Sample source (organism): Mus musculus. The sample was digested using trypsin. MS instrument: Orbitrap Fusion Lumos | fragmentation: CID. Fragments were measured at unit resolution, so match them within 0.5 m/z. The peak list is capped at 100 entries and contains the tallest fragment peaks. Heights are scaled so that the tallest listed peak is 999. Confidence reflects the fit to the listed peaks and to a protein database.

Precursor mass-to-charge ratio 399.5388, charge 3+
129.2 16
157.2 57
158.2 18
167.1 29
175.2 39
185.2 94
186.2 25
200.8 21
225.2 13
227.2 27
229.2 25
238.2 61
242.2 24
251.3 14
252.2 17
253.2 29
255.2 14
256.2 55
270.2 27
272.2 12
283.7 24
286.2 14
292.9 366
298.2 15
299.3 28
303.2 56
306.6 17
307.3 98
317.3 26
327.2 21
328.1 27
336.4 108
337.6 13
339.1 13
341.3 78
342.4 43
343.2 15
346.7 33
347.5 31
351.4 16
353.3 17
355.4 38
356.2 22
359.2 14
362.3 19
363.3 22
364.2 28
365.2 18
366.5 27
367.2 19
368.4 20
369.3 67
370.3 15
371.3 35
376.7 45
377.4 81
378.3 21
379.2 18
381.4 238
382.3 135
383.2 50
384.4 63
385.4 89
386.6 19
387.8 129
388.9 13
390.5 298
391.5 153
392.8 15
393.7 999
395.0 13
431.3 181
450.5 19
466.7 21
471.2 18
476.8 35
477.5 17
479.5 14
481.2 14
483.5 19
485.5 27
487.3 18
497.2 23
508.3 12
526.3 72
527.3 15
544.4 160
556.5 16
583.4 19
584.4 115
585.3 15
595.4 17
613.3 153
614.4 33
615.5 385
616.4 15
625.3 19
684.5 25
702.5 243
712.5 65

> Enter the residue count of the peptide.
Residues: 12.

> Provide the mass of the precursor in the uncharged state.
1195.595 Da, which is the difference m/z − 1.00728 multiplied by 3.

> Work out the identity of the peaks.
m/z 175.2: y(1)+
m/z 292.9: y(6)++
m/z 303.2: y(3)+
m/z 307.3: b(6)++
m/z 336.4: y(7)++
m/z 390.5: b(8)-H2O++
m/z 393.7: p-H2O+++
m/z 526.3: b(5)+
m/z 527.3: b(5)+ isotope
m/z 584.4: y(6)+
m/z 585.3: y(6)+ isotope
m/z 613.3: b(6)+
m/z 614.4: b(6)+ isotope

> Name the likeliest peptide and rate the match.
HTTSVSPSPAGR (confident)

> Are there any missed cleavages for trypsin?
No missed sites.

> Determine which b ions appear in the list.
b5 and b6.

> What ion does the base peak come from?
The annotation at m/z 393.7 is p-H2O+++, which stands for the whole peptide after loss of water.